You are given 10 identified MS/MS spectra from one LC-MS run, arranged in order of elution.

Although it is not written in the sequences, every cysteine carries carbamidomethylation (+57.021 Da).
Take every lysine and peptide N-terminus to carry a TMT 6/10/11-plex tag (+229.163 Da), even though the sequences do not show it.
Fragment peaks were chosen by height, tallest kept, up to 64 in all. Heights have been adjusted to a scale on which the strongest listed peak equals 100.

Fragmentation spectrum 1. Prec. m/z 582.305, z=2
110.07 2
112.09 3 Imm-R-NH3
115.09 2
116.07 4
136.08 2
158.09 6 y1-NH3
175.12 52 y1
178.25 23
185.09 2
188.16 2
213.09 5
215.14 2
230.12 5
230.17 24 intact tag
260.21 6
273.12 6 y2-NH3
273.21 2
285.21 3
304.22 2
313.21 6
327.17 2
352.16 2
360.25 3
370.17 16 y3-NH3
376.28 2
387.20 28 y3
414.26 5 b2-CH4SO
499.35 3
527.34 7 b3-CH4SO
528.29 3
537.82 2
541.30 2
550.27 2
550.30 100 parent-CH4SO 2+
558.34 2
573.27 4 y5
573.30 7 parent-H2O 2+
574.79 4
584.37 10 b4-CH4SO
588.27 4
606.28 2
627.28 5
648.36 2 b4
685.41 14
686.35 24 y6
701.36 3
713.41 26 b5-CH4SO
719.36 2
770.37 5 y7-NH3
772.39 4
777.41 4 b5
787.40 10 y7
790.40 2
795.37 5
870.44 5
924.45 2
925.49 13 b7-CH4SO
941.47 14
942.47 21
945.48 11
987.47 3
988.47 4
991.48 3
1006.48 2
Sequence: M(+15.99)TLGEPDR, almost certain, 99%
Cleavages seen: 6 of 7; Order not shown by the fragments: P6-D7

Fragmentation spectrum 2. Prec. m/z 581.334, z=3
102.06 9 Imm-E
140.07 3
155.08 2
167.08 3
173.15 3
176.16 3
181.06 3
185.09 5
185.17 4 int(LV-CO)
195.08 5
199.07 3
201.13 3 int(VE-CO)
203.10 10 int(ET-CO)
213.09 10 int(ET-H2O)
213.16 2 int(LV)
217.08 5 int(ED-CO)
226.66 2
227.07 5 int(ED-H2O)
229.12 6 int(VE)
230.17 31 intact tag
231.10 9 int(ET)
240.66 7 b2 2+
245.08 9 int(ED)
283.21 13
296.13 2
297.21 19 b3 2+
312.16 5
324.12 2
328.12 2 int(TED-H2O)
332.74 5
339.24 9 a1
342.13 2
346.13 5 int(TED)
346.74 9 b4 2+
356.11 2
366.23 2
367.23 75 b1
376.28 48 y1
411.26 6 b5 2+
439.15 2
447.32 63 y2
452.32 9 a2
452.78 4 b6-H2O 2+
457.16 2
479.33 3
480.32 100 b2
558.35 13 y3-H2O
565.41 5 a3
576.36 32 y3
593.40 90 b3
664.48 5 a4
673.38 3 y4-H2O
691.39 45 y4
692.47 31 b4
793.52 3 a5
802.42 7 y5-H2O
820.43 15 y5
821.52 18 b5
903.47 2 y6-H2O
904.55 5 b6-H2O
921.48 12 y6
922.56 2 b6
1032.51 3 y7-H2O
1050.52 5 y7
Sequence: HILVETEDEAK, almost certain, 99%
Cleavages seen: 10 of 10; Order not shown by the fragments: none

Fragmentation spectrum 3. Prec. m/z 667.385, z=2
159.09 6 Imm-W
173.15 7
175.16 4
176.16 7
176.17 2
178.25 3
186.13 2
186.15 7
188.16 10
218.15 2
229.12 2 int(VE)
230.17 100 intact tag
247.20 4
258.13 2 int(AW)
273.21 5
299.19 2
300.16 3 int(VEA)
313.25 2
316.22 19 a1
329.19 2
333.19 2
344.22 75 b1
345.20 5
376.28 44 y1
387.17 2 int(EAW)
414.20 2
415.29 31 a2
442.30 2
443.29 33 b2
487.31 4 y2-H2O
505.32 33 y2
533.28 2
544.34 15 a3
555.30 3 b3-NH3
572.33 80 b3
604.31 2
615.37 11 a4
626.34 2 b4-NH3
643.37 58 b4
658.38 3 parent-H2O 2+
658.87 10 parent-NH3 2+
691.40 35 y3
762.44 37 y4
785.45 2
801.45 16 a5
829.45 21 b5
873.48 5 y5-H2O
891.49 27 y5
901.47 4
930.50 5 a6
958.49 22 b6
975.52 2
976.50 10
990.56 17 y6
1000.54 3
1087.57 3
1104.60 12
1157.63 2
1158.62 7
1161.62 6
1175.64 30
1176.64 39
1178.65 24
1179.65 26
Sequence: NVEAWEK, almost certain, 99%
Cleavages seen: 6 of 6; Order not shown by the fragments: none

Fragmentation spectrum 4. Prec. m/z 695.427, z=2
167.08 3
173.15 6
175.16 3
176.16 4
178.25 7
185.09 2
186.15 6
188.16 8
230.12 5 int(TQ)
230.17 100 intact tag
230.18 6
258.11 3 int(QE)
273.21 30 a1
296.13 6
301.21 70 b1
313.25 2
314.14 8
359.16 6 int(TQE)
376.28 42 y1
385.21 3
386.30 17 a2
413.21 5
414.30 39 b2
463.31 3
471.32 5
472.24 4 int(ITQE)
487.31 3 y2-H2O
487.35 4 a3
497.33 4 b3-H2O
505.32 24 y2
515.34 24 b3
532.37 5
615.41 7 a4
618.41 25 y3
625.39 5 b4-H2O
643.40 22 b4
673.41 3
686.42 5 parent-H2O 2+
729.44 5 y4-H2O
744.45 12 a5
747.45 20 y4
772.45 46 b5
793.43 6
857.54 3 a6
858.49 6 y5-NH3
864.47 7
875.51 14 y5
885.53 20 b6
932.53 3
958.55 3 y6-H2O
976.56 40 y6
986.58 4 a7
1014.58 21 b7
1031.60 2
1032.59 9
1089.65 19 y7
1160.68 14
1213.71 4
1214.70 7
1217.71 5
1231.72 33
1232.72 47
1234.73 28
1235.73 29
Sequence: AITQELEK, almost certain, 99%
Cleavages seen: 7 of 7; Order not shown by the fragments: none

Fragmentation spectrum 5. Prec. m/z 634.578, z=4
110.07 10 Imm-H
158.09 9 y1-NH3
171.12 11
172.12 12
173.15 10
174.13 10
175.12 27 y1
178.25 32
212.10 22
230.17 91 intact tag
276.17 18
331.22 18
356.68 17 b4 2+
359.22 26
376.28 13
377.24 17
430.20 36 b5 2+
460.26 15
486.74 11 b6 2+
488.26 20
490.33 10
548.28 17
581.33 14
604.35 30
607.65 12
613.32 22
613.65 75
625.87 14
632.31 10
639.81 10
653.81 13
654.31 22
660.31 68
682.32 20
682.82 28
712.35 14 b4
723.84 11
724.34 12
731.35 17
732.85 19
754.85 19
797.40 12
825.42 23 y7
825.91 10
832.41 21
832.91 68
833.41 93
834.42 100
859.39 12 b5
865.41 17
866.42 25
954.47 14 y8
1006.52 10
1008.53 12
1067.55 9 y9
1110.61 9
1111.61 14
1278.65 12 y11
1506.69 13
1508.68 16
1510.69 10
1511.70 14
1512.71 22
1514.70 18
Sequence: HSEEM(+15.99)LATIPNLEGEEVVHR, highly likely, 90%
Cleavages seen: 8 of 19; Order not shown by the fragments: H1-E4, A7-I9, P10-N11, G14-H19

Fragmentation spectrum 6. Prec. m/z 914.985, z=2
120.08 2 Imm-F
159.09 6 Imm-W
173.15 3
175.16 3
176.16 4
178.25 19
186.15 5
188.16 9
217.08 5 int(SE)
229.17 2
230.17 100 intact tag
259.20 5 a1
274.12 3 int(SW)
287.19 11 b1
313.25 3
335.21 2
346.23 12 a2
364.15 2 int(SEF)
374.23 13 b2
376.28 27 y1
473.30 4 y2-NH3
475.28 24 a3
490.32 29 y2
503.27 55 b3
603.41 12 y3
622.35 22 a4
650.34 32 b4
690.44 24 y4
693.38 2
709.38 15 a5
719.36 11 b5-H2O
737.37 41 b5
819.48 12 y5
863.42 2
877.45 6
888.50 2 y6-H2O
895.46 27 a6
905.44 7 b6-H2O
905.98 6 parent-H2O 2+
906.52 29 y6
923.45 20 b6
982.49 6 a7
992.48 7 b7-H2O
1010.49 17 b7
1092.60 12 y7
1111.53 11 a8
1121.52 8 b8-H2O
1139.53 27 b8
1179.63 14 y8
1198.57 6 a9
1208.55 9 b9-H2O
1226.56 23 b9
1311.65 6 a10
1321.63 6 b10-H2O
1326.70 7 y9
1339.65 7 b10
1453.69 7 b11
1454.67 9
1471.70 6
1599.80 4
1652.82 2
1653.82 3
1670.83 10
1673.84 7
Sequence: GSEFSWSESLNK, almost certain, 99%
Cleavages seen: 11 of 11; Order not shown by the fragments: none

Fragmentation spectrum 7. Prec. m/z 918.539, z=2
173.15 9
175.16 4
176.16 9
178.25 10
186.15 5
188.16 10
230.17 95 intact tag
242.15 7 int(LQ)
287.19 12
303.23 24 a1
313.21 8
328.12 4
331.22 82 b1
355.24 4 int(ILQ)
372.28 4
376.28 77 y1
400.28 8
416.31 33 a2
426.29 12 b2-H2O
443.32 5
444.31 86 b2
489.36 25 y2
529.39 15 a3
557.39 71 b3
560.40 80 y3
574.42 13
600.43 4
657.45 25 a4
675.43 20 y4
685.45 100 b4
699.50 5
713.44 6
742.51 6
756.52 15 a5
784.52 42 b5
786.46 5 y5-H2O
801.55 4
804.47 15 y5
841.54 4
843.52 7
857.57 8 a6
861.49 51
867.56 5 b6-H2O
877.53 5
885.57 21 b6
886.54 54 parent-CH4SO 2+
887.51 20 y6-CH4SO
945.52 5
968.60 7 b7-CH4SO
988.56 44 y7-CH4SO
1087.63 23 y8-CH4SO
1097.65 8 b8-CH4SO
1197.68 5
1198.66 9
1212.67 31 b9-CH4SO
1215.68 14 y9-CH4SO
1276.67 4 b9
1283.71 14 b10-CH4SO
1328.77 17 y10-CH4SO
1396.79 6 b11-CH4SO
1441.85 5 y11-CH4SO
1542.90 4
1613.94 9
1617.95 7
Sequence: TILQVTM(+15.99)EDAIK, almost certain, 99%
Cleavages seen: 11 of 11; Order not shown by the fragments: none

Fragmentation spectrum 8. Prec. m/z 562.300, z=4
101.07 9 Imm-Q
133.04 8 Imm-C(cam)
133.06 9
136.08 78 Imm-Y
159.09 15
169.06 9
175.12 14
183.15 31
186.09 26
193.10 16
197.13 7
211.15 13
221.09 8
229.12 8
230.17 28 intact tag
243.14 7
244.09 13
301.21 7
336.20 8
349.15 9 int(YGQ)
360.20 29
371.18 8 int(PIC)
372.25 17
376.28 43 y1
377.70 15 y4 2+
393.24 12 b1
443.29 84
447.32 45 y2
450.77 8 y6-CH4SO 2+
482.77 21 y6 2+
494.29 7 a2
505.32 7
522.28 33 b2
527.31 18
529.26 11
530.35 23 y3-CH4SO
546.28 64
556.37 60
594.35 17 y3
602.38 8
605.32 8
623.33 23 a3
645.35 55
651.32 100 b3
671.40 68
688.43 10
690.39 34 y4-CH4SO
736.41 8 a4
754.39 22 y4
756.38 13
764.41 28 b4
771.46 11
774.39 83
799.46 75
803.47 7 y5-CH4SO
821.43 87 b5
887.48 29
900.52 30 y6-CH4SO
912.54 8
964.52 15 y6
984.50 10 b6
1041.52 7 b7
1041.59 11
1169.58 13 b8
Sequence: YEELGYGQLPICM(+15.99)AK, almost certain, 99%
Cleavages seen: 13 of 14; Order not shown by the fragments: P10-I11
Looks chimeric with: AAAIDQLEVWGQR (3+, m/z 562.65): y1 175.12, y3 360.20, b2 372.25, b3 443.29, y4 546.28, b4 556.37, y5 645.35, b5 671.40, y6 774.39, b6 799.46, y7 887.48, b7 912.54, b8 1041.59

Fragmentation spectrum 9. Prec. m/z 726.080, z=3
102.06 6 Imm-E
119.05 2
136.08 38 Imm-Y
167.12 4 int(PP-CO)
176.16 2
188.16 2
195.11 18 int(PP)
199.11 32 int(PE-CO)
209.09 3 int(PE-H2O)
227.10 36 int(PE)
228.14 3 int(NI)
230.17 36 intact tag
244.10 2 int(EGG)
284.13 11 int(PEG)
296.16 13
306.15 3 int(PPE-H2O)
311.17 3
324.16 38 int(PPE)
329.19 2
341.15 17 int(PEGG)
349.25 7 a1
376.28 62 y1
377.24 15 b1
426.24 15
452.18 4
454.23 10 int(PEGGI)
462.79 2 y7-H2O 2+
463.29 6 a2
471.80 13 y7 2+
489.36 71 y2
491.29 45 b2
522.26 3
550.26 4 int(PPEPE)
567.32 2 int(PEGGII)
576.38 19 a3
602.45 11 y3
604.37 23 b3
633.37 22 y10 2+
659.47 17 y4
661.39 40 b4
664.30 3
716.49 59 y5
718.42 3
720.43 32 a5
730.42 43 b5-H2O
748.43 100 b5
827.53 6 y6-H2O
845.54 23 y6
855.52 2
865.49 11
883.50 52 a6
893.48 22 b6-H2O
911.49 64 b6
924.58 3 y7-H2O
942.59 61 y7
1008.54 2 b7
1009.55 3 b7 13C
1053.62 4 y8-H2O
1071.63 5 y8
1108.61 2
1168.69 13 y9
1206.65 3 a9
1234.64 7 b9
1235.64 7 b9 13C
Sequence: FNIGSYPPEPEGGIIK, almost certain, 99%
Cleavages seen: 15 of 15; Order not shown by the fragments: none

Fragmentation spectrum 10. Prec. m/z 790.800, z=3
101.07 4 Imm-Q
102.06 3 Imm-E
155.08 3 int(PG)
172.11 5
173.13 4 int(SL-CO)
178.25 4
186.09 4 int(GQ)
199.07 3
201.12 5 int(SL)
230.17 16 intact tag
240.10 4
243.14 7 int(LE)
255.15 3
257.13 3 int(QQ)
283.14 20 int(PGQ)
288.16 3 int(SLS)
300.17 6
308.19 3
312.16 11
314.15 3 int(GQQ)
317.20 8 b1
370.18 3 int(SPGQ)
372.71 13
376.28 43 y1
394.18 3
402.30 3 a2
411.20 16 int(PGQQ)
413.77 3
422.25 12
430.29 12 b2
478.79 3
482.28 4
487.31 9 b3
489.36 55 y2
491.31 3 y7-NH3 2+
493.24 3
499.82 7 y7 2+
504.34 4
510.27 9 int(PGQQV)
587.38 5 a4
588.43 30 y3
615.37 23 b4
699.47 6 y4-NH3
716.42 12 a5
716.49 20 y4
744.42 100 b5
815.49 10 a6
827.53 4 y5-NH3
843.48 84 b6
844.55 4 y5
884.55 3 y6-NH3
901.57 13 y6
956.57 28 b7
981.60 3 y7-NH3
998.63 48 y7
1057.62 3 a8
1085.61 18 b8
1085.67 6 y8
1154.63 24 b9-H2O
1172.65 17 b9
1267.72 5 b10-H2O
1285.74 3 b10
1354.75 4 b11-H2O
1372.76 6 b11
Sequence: SIGQEVLESLSPGQQVIK, almost certain, 99%
Cleavages seen: 17 of 17; Order not shown by the fragments: none

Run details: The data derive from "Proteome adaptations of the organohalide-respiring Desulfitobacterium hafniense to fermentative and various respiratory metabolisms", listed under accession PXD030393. The sample is from Desulfitobacterium hafniense DCB-2. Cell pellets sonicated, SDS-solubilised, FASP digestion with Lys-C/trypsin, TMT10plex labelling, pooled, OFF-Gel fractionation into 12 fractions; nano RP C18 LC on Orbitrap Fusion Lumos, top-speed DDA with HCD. Sample details: strain: DCB-2; material: cells; extract: OFF-Gel peptide fraction; fraction: 02. Proteins were proteolysed with trypsin. Spectra were acquired by HCD fragmentation; the instrument was Orbitrap Fusion Lumos.